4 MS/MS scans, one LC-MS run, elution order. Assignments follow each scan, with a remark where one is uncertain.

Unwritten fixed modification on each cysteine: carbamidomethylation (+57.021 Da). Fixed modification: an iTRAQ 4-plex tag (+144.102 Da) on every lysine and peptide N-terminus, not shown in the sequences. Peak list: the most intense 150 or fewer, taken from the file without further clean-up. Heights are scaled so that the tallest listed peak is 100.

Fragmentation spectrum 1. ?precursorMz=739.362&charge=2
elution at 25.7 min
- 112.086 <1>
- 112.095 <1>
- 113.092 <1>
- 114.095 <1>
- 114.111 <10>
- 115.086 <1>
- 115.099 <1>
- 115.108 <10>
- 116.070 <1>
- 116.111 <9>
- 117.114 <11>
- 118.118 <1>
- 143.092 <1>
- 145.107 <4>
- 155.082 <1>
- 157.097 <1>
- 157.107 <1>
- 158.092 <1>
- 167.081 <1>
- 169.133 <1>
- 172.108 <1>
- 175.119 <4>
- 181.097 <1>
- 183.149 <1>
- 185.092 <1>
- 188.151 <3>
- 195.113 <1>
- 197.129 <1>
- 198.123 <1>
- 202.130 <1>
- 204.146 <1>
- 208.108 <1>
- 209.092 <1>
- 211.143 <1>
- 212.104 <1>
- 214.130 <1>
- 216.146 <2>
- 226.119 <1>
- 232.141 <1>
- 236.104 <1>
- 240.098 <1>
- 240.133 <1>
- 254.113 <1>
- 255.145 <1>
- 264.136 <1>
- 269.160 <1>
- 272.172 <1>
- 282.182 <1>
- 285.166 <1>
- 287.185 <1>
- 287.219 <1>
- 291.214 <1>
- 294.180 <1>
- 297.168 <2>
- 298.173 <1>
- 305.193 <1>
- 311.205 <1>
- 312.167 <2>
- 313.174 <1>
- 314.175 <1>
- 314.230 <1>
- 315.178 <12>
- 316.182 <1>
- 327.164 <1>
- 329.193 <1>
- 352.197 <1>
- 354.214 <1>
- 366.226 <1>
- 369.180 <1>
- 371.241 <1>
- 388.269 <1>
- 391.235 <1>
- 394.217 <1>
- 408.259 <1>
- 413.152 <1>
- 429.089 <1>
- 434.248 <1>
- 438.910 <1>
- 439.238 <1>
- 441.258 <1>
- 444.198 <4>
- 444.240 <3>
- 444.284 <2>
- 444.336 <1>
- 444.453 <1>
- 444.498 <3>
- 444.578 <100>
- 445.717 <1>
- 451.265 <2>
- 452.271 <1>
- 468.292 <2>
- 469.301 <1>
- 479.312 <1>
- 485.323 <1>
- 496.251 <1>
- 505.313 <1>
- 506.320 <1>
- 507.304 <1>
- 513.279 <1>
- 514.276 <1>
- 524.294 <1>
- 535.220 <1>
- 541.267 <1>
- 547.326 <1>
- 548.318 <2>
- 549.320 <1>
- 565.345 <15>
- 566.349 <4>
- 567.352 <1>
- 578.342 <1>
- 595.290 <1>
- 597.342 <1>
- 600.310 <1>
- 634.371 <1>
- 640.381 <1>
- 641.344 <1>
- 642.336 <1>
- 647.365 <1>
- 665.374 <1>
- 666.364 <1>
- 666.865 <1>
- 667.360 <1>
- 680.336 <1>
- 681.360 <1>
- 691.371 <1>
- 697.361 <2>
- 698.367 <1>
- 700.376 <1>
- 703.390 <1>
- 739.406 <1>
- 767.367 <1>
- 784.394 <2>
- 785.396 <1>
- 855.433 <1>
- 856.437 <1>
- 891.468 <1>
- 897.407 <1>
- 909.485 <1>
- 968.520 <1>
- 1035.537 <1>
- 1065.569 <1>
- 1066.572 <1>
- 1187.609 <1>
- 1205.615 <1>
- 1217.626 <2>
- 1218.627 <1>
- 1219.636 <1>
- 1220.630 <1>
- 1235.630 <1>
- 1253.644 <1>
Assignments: 112.086: immonium R-NH3 | 114.111: reporter | 115.108: reporter | 116.111: reporter | 117.114: reporter | 118.118: reporter isotope | 145.107: whole tag | 157.107: y1-H2O+ | 158.092: y1-NH3+ | 175.119: y1+ | 204.146: a1+ | 214.130: y2-H2O+ | 232.141: b1+ | 312.167: y3-NH3+ | 313.174: y3-NH3+ isotope | 314.175: y3-NH3+ 2nd isotope | 315.178: b2-H3PO4+ | 316.182: b2-H3PO4+ isotope | 329.193: y3+ | 413.152: b2+ | 496.251: y5-NH3+ | 513.279: y5+ | 514.276: y5+ isotope | 600.310: y6+ | 680.336: y7-NH3+ | 697.361: y7+ | 698.367: y7+ isotope | 767.367: y8-NH3+ | 784.394: y8+ | 785.396: y8+ isotope | 855.433: y9+ | 856.437: y9+ isotope | 968.520: y10+ | 1065.569: y11+ | 1066.572: y11+ isotope
Best match: ST[+79.9663]PLASPSPSPGR
Chance of being right: 0.75
Other candidates: S[+79.9663]TPLASPSPSPGR, probability 0.25
Protein: Protein ELYS (AHCTF1, Q8WYP5)
Location: 1209-1221

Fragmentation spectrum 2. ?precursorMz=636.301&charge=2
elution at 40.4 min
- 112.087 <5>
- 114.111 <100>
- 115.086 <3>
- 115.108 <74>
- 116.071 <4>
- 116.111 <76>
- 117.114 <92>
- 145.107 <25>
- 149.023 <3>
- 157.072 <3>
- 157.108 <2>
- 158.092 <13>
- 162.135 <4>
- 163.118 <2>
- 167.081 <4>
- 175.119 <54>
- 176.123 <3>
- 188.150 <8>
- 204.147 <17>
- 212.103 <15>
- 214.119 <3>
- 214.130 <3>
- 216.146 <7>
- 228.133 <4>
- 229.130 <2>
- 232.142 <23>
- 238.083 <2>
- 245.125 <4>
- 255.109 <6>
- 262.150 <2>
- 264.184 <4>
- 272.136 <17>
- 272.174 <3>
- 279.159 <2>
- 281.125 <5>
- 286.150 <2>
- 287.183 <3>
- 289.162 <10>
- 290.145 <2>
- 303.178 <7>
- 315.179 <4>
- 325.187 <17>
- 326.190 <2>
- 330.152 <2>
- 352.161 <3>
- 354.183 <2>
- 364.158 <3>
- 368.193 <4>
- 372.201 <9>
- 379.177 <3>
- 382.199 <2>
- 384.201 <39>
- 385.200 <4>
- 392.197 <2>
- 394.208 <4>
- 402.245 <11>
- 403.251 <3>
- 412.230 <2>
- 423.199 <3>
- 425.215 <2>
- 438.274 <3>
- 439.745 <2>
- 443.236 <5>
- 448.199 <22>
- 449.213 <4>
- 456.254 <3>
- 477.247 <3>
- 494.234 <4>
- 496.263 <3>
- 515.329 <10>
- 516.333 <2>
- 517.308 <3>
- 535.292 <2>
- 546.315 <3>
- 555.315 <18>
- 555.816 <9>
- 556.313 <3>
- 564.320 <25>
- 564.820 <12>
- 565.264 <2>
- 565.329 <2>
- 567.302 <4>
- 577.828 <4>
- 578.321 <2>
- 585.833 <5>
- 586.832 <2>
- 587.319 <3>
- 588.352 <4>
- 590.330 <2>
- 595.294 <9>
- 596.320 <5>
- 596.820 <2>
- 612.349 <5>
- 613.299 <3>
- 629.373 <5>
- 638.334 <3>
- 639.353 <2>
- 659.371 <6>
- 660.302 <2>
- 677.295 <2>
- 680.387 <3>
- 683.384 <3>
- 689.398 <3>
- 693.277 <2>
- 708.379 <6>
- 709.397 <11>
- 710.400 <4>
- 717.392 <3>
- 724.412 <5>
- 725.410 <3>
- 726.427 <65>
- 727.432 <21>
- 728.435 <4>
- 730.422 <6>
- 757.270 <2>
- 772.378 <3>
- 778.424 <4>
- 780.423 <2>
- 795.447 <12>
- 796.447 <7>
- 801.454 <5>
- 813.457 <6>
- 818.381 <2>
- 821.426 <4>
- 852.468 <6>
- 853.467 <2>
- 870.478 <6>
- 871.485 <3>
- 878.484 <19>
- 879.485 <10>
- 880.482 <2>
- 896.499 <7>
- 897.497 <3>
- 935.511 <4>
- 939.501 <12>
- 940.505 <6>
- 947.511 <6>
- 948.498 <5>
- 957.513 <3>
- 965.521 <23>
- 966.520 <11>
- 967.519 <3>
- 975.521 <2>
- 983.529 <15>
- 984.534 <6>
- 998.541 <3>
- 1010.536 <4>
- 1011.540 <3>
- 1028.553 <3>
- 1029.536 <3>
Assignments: 112.087: immonium R-NH3 | 114.111: reporter | 115.108: reporter | 116.111: reporter | 117.114: reporter | 145.107: whole tag | 157.108: y1-H2O+ | 158.092: y1-NH3+ | 175.119: y1+ | 176.123: y1+ isotope | 204.147: a1+ | 232.142: b1+ | 272.136: y2-NH3+ | 289.162: y2+ | 315.179: b2-CH4SO+ | 325.187: internal PNL | 326.190: internal PNL isotope | 379.177: b2+ | 402.245: y3+ | 403.251: y3+ isotope | 438.274: internal PNLL | 448.199: b3-H3PO4+ | 515.329: y4+ | 516.333: y4+ isotope | 612.349: y5-NH3+ | 629.373: y5+ | 693.277: b5-CH4SO+ | 709.397: y6-NH3+ | 710.400: y6-NH3+ isotope | 726.427: y6+ | 727.432: y6+ isotope | 728.435: y6+ 2nd isotope | 757.270: b5+ | 772.378: b6-H3PO4+ | 795.447: y7-H3PO4+ | 796.447: y7-H3PO4+ isotope
Best match: SM[+15.9949]S[+79.9663]PNLLNR
Chance of being right: 0.99
Matched intensity: 56%
Protein: Meiosis regulator and mRNA stability factor 1 (MARF1, Q9Y4F3)
Location: 758-766

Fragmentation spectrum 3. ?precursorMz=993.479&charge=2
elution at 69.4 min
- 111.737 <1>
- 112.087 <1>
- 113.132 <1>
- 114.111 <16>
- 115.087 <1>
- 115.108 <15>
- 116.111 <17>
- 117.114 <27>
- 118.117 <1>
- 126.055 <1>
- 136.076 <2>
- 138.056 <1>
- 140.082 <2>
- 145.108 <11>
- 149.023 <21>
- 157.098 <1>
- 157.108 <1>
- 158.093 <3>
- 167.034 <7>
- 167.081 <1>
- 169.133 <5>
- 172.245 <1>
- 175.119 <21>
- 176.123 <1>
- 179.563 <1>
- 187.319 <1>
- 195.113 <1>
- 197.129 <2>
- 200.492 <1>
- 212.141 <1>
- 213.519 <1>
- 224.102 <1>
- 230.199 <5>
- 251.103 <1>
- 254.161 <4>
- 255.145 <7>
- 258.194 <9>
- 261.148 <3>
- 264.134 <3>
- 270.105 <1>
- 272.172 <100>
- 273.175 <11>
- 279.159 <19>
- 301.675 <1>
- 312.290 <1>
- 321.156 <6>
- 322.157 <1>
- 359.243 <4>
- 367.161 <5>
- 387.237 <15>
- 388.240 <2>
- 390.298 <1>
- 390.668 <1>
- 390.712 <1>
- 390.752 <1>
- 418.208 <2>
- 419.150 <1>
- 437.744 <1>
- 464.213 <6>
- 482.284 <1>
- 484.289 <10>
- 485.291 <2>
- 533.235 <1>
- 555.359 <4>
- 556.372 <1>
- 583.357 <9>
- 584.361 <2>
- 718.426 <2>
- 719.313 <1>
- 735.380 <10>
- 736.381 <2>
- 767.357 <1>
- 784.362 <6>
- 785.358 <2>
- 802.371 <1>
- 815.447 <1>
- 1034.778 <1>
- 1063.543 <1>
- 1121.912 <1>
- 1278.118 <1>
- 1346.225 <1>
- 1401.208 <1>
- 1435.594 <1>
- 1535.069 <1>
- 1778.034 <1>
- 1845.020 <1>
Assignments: 112.087: immonium R-NH3 | 114.111: reporter | 115.108: reporter | 116.111: reporter | 117.114: reporter | 118.117: reporter isotope | 136.076: immonium Y | 145.108: whole tag | 157.108: y1-H2O+ | 158.093: y1-NH3+ | 169.133: internal PV-CO | 175.119: y1+ | 176.123: y1+ isotope | 195.113: internal PP | 197.129: internal PV | 230.199: a1+ | 254.161: y2-H2O+ | 255.145: y2-NH3+ | 258.194: b1+ | 270.105: internal PGD | 272.172: y2+ | 273.175: y2+ isotope | 359.243: a2+ | 367.161: internal PPGD | 387.237: b2+ | 388.240: b2+ isotope | 464.213: internal PPPGD | 484.289: b3+ | 485.291: b3+ isotope | 555.359: a4+ | 556.372: a4+ isotope | 583.357: b4+ | 584.361: b4+ isotope | 735.380: y7+ | 736.381: y7+ isotope | 815.447: b6-H3PO4+
Best match: LEPVYS[+79.9663]PPGSPPPGDPR
Chance of being right: 0.40
Other candidates: LEPVYSPPGS[+79.9663]PPPGDPR, probability 0.35; LEPVY[+79.9663]SPPGSPPPGDPR, probability 0.10
Protein: Ribosomal protein S6 kinase alpha-4 (RPS6KA4, O75676)
Location: 338-354

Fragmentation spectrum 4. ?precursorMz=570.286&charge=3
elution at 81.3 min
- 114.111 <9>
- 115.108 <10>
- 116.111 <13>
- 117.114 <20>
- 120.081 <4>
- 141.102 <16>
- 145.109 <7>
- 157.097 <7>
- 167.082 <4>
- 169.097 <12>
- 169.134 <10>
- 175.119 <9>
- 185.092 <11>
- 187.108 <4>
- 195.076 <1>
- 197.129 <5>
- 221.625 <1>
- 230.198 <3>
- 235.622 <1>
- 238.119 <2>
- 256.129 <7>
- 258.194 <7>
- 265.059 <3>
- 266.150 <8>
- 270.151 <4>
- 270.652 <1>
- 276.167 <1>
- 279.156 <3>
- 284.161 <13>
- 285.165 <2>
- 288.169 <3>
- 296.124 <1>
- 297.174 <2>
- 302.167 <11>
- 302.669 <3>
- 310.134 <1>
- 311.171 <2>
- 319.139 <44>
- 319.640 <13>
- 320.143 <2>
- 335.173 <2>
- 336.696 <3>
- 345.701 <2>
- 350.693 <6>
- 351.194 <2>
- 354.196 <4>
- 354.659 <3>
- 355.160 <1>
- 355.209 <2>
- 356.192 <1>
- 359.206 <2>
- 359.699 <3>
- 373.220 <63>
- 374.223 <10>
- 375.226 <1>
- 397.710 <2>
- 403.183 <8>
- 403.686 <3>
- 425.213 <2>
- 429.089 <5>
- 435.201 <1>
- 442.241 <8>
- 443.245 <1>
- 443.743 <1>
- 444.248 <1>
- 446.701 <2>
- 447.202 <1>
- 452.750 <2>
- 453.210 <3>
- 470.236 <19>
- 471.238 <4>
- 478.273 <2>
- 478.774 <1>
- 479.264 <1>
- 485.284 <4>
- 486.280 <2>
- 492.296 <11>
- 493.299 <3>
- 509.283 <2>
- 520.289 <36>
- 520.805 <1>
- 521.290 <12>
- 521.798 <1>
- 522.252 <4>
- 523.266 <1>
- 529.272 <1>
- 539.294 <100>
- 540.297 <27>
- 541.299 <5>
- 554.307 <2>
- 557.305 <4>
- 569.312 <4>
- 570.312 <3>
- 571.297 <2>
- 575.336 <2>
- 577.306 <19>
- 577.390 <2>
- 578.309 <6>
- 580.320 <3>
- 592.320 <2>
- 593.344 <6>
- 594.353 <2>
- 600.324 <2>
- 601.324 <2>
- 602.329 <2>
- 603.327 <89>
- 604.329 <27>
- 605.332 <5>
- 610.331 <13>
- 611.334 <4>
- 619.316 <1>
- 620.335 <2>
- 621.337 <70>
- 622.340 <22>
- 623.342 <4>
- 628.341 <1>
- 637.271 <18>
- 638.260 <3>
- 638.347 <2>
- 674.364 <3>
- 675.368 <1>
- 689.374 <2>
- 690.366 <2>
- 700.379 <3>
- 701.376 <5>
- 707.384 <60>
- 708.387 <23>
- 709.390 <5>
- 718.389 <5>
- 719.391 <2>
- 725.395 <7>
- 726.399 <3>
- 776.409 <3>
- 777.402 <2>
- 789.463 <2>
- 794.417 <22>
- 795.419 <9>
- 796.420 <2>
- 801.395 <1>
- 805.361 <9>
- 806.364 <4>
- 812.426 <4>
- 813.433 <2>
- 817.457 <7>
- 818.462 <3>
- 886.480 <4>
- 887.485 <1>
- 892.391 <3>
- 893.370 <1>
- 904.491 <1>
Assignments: 114.111: reporter | 115.108: reporter | 116.111: reporter | 117.114: reporter | 120.081: immonium F | 141.102: internal PA-CO | 145.109: whole tag | 157.097: internal SP-CO | 167.082: internal SP-H2O | 169.097: internal PA | 169.134: internal PV-CO | 175.119: y1+ | 185.092: internal SP | 187.108: internal VS | 197.129: internal PV | 221.625: y4-H3PO4++ | 230.198: a1+ | 238.119: internal SPA-H2O | 256.129: internal SPA | 258.194: b1+ | 265.059: internal PS[+79.9663] | 266.150: internal PAP | 270.151: y5-H3PO4++ | 270.652: y5-H3PO4++ isotope | 276.167: y2+ | 284.161: internal PVS | 285.165: internal PVS isotope | 310.134: y5-H2O++ | 319.139: y5++ | 319.640: y5++ isotope | 320.143: y5++ 2nd isotope | 354.196: y7-H3PO4++ | 354.659: y6++ | 355.160: y6++ isotope | 355.209: b2-H2O+ | 356.192: y3-NH3+ | 373.220: b2+ | 374.223: b2+ isotope | 375.226: b2+ 2nd isotope | 397.710: y8-H3PO4++ | 403.183: y7++ | 403.686: y7++ isotope | 442.241: y4-H3PO4+ | 443.245: y4-H3PO4+ isotope | 446.701: y8++ | 447.202: y8++ isotope | 492.296: a3+ | 493.299: a3+ isotope | 520.289: b3+ | 521.290: b3+ isotope | 539.294: y5-H3PO4+ | 540.297: y5-H3PO4+ isotope | 541.299: y5-H3PO4+ 2nd isotope | 593.344: a4+ | 594.353: a4+ isotope | 603.327: b4-H2O+ | 604.329: b4-H2O+ isotope | 605.332: b4-H2O+ 2nd isotope | 610.331: y6-H3PO4+ | 611.334: y6-H3PO4+ isotope | 621.337: b4+ | 622.340: b4+ isotope | 623.342: b4+ 2nd isotope | 637.271: y5+ | 700.379: b5-H2O+ | 707.384: y7-H3PO4+ | 708.387: y7-H3PO4+ isotope | 709.390: y7-H3PO4+ 2nd isotope | 718.389: b5+ | 719.391: b5+ isotope | 789.463: a6+ | 794.417: y8-H3PO4+ | 795.419: y8-H3PO4+ isotope | 796.420: y8-H3PO4+ 2nd isotope | 805.361: y7+ | 806.364: y7+ isotope | 817.457: b6+ | 818.462: b6+ isotope | 886.480: b7-H2O+ | 887.485: b7-H2O+ isotope | 892.391: y8+ | 904.491: b7+
Best match: IDFTPVSPAPS[+79.9663]PTR
Chance of being right: 0.95
Matched intensity: 82%
Protein: PABIR family member 2 (PABIR2, Q7Z309)
Location: 109-122

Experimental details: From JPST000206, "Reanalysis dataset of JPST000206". Sample from Homo sapiens. IMAC phosphopeptide enrichment, iTRAQ labelling (metastatic 116/117, parent 114/115), SCX fractionation, reversed-phase LC-MS/MS on LTQ Orbitrap Velos with HCD or CID fragmentation. Sample conditions: strain: HCT116; material: cells; extract: IMAC phosphopeptide enrichment; itraq mix: metastatic clone (116, 117) and non-metastatic parent clone (114, 115). Proteolysis: trypsin. The data come from LTQ Orbitrap Velos.